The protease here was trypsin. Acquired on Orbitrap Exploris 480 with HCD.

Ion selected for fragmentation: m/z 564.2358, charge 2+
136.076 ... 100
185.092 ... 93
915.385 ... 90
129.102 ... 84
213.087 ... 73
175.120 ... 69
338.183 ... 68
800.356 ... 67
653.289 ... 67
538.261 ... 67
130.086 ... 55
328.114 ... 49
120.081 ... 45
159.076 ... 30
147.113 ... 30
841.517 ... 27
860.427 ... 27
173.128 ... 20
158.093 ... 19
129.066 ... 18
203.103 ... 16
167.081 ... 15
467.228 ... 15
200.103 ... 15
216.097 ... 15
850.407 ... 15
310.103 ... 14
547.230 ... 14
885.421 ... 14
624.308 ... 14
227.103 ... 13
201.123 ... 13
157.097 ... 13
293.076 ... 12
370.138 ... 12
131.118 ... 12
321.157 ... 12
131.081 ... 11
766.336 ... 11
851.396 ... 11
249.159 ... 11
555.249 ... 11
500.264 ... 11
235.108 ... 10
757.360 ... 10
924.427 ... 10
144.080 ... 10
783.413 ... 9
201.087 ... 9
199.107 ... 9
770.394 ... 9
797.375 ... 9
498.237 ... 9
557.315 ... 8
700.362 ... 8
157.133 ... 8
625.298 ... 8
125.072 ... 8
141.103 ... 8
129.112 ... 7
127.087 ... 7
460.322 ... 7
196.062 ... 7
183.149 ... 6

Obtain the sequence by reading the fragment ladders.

Precursor m/z = 564.2358, charge = 2+, neutral mass = 1126.457 Da.

Starting from water plus a proton (19.018), the y series reads from the C-terminus:
y1 175.120: +156.102 = R
y2 338.183: +163.063 = Y
y3 467.228: +129.045 = E
y4 538.261: +71.033 = A
y5 653.289: +115.028 = D
y6 800.356: +147.067 = F
y7 915.385: +115.029 = D
MH+ - last y ion: 212.08 = a mass that would fit D + P

b ladder as read from the N-terminus, with a proton (1.007) as the base:
b2 213.087: +212.080 = a mass that would fit D + P
b3 328.114: +115.027 = D

Reading, N- to C-terminus: {212.080}DFDAEYR (unresolved stretches are given as masses).

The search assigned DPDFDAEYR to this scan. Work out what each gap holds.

DP weighs 212.080, for the gap of 212.080.
Whole peptide: calculated 1126.457 Da, measured 1126.457.

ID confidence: high
Identified fragments:
175.12	y1
338.18	y2
467.23	y3
538.26	y4
653.29	y5
800.36	y6
915.39	y7
213.09	b2
328.11	b3
158.09	y1-NH3
321.16	y2-NH3
310.10	b3-H2O
185.09	a2
201.09	internal AE
120.08	imm. F
129.11	imm. R
136.08	imm. Y